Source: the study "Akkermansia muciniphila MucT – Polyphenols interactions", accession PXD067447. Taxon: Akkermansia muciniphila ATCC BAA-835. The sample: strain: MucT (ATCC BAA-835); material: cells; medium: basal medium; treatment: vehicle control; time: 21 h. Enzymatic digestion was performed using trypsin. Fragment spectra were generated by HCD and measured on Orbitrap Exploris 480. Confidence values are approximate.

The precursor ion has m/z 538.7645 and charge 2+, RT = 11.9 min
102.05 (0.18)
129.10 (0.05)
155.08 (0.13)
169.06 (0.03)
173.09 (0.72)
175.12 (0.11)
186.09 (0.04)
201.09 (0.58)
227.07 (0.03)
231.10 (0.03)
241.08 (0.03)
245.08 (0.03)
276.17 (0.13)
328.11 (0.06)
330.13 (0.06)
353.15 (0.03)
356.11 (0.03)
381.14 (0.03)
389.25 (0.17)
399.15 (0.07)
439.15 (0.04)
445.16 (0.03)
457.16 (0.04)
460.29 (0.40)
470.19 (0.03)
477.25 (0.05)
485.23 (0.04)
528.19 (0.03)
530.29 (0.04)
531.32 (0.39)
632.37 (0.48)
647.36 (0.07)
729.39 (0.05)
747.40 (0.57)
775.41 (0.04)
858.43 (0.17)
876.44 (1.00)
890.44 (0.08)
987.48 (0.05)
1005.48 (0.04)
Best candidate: AEEDTAALTR
ID confidence: confident, 99%
Modified residues: none
Elemental formula: C43H73N13O19
Monoisotopic mass: 1075.5146 Da
Bond coverage: 9 of 9
From protein: Uncharacterized protein (Amuc_0299, B2UMT5)
Peptide ends: one end was not made by the enzyme
Marked peaks: 102.05 = imm E; 173.09 = a2; 175.12 = y1; 201.09 = b2; 227.07 = internal ED-18; 245.08 = internal ED; 276.17 = y2; 330.13 = b3; 389.25 = y3; 445.16 = b4; 460.29 = y4; 528.19 = b5-18; 531.32 = y5; 632.37 = y6; 729.39 = y7-18; 747.40 = y7; 858.43 = y8-18; 876.44 = y8; 987.48 = y9-18; 1005.48 = y9